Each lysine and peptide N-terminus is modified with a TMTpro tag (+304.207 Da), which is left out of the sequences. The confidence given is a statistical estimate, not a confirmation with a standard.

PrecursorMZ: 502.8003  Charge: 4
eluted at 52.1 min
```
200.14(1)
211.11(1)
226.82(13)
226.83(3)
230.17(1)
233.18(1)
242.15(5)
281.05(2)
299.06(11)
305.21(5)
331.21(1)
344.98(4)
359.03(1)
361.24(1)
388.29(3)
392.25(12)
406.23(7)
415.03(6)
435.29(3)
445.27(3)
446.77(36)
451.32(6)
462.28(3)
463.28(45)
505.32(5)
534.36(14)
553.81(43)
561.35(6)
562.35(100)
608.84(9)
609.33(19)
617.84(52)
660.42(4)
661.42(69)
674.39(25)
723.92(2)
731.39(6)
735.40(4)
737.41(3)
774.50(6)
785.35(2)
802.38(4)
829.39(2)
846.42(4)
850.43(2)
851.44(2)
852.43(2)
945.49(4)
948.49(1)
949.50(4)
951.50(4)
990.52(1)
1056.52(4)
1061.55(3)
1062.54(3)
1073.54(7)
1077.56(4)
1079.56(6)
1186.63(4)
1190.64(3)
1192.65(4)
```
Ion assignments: y1 (451.32); y3(2+) (361.24); y5(2+) (446.77); y7(2+) (553.81); y8(2+) (617.84); y9(2+) (674.39); y10(2+) (723.92); b1 (392.25); b2 (463.28); b3 (562.35); b4 (661.42); b5 (774.50); y6-NH3 (990.52); y8-H2O(2+) (608.84); y8-NH3(2+) (609.33); b2-H2O (445.27); a2 (435.29); a3 (534.36); internal IQ (242.15); cleaved tag (305.21)
Matches:
1) SAVVIQVDGNNRK [99%]
Modifications: only the fixed ones | Elemental formula: C74[13C]14H152N22[15N]4O26 | Monoisotopic mass: 2007.1722 Da | Share of listed intensity explained: 75% | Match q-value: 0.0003 | Neutral mass: 2007.172 Da | Order taken from the database: V7-D8, G9-N10, N11-R12

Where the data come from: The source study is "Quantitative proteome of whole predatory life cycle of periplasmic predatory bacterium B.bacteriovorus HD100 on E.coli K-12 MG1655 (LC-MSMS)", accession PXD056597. Taxon: Bdellovibrio bacteriovorus HD100. Sample details: strain: HD100 and K-12 MG1655; material: cell pellet; genotype: wild type; medium: Ca/HEPES buffer. Proteolysis: trypsin. Spectra from Orbitrap Fusion Lumos.